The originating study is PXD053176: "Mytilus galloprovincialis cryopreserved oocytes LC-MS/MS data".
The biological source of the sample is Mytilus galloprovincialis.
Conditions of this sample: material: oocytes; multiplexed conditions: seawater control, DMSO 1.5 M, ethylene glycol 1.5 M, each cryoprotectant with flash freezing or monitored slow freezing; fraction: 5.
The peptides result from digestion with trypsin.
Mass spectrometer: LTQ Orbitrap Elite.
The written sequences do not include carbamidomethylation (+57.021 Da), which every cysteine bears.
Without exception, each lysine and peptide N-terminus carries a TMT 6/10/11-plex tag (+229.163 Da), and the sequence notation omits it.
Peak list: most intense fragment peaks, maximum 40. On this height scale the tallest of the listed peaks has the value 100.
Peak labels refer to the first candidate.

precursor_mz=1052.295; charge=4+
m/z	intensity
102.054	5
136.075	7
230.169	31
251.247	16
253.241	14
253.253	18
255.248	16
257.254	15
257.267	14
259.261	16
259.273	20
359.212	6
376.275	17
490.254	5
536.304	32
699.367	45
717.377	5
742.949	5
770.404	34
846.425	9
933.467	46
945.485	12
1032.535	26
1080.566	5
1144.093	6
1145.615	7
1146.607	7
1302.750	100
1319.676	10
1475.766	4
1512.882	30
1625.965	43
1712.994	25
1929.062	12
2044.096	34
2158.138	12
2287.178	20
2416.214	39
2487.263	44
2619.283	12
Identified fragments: 1302.750 b7+, 933.467 y5+, 699.367 y3+, 2487.263 b18+, 1625.965 b10+, 2416.214 b17+, 770.404 y4+, 2044.096 b14+, 536.304 y2+, 230.169 whole tag, 1512.882 b9+, 1032.535 y6+, 1712.994 b11+, 2287.178 b16+, 376.275 y1+, 945.485 b6+, 2158.138 b15+, 1929.062 b13+, 1319.676 y9+, 846.425 b5+, 136.075 imm. Y, 1145.615 y7+, 1144.093 b16++, 359.212 b1+, 102.054 imm. E, 717.377 b4+, 490.254 b2+, 1475.766 y11+
Ranking:
1. EMLNEVKPLISSEDNEEAMLGVSSLVYAYCK: 0.99
Modifications: only the fixed ones; Calculated monoisotopic mass: 4205.1555 Da; Matched intensity: 81%; Bonds covered: 24 of 30; Protein match: Vitellogenin domain-containing protein (MGAL_10B076141, A0A8B6HLJ4); Residues: 424-454; Neutral mass: 4205.151 Da; Order not shown by the fragments: L3-N4, P8-L9, S12-E13, M19-L20, G21-V22